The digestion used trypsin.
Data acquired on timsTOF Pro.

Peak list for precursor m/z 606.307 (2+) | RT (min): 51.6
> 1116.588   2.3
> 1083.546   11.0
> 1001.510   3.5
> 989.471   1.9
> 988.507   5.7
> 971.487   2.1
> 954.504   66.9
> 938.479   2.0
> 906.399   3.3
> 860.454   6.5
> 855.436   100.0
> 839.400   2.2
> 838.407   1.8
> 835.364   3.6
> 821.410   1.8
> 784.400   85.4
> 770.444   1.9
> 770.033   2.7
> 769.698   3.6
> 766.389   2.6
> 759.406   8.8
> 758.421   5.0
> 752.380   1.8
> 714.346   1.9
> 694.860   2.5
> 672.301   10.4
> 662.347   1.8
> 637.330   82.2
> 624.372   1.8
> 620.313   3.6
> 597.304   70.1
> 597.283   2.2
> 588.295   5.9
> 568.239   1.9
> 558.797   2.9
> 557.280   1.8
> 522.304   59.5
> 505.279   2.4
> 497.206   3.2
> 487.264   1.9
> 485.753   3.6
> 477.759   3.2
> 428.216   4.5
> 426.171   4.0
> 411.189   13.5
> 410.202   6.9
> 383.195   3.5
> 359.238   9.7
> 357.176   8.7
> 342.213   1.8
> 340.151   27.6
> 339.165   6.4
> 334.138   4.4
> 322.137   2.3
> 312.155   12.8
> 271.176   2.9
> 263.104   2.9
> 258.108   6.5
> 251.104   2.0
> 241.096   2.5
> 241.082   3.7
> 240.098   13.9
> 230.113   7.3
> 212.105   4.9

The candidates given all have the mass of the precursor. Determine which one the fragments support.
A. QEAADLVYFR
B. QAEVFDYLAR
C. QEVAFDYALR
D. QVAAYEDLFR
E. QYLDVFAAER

Result: C, QEVAFDYALR.

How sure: 99%
Fragment annotation:
* 855.436 = y7
* 784.400 = y6
* 637.330 = y5
* 597.304 = prec-H2O^2
* 954.504 = y8
* 522.304 = y4
* 340.151 = b3-NH3
* 240.098 = b2-H2O
* 411.189 = b4-NH3
* 1083.546 = y9
* 672.301 = b6-H2O
* 359.238 = y3
* 357.176 = b3
* 230.113 = a2
* 410.202 = b4-H2O
* 258.108 = b2
* 339.165 = b3-H2O
* 428.216 = b4
* 334.138 = int. AFD
* 241.082 = b2-NH3
* 835.364 = b7-H2O
* 906.399 = b8-H2O
* 497.206 = int. AFDY
* 477.759 = y8^2
* 271.176 = y2-NH3
* 263.104 = int. FD
* 766.389 = y6-H2O
* 505.279 = y4-NH3
* 342.213 = y3-NH3
* 838.407 = y7-NH3